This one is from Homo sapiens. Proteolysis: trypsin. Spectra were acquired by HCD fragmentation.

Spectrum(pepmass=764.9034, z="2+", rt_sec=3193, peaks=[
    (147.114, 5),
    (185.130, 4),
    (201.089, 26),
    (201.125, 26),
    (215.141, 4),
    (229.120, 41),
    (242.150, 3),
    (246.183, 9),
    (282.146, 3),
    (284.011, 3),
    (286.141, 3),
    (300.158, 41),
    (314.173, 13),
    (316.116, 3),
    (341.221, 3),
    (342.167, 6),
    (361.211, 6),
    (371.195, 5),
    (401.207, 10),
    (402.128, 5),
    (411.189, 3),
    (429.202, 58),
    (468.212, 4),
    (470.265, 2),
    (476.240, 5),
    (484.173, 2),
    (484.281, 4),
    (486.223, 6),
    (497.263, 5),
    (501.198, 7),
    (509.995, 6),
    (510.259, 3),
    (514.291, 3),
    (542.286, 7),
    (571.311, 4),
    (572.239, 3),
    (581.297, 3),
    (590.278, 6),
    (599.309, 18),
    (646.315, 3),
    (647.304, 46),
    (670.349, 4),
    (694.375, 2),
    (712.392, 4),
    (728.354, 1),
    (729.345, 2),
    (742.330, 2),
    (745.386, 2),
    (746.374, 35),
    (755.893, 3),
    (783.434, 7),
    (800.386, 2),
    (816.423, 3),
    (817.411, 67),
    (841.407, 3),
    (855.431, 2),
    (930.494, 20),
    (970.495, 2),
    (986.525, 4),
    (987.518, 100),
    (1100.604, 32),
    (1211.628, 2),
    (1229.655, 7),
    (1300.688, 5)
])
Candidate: DLAEIGIAVGNN[+0.9840]DVK (confidence 95%)
Modifications: deamidation on N12
Formula: C65H109N17O25
Intensity explained: 88%
Cleavages seen: 13 of 14
Taxon: Homo sapiens
Measured neutral mass: 1527.792 Da
Order taken from the database: D1-L2
Fragment assignments: {"y1": 147.11, "y2": 246.18, "y3": 361.21, "y4": 476.24, "y5": 590.28, "y6": 647.30, "y7": 746.37, "y8": 817.41, "y9": 930.49, "y10": 987.52, "y11": 1100.60, "y12": 1229.66, "y13": 1300.69, "b2": 229.12, "b3": 300.16, "b4": 429.20, "b5": 542.29, "b6": 599.31, "b7": 712.39, "b8": 783.43, "y7-NH3": 729.35, "y8-NH3": 800.39, "y10-NH3": 970.50, "y12-H2O": 1211.63, "b3-H2O": 282.15, "b4-H2O": 411.19, "b6-H2O": 581.30, "a2": 201.13, "a4": 401.21, "a5": 514.29, "a6": 571.31, "p-H2O 2+": 755.89, "internal LA": 185.13, "internal AE": 201.09, "internal GIA": 242.15, "internal LAE": 314.17, "internal GIAV": 341.22, "internal AEIG": 371.20, "internal GNN[+0.9840]D": 402.13}